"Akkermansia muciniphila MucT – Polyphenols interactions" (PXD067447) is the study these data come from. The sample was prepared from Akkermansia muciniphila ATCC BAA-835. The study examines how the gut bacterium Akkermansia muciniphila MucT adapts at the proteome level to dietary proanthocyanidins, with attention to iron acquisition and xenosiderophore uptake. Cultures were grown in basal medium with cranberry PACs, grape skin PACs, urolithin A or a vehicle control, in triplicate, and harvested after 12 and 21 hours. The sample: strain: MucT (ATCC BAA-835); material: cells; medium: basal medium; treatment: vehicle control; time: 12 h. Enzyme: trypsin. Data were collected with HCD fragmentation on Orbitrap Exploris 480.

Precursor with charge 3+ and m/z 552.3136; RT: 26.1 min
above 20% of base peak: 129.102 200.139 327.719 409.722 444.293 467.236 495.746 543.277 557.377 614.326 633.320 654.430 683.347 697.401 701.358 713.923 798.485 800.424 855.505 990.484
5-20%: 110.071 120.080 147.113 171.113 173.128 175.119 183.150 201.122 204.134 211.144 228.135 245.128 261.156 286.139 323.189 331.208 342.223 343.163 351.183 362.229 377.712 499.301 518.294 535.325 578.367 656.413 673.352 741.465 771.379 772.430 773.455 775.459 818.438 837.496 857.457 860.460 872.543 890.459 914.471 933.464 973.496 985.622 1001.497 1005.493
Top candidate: ARLSADSVGGSPLLGVR
Probability correct: 99%
Calculated mass: 1653.9162 Da | Precursor mass error: +1.7 ppm | Share of listed intensity explained: 53% | Backbone bonds with an ion: 11 of 16 | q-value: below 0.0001 | Residues whose order the peaks leave open: A1-A5, G15-V16
Fragment matches: [(175.119, "y1"), (331.208, "y3"), (444.293, "y4"), (557.377, "y5"), (654.430, "y6"), (327.719, "y6++"), (741.465, "y7"), (798.485, "y8"), (855.505, "y9"), (499.301, "b5"), (614.326, "b6"), (701.358, "b7"), (351.183, "b7++"), (800.424, "b8"), (914.471, "b10"), (1001.497, "b11"), (362.229, "y7-H2O++"), (837.496, "y9-H2O"), (683.347, "b7-H2O"), (772.430, "a8"), (171.113, "int. LG"), (173.128, "int. LS-CO"), (183.150, "int. PL-CO"), (201.122, "int. LS"), (211.144, "int. PL")]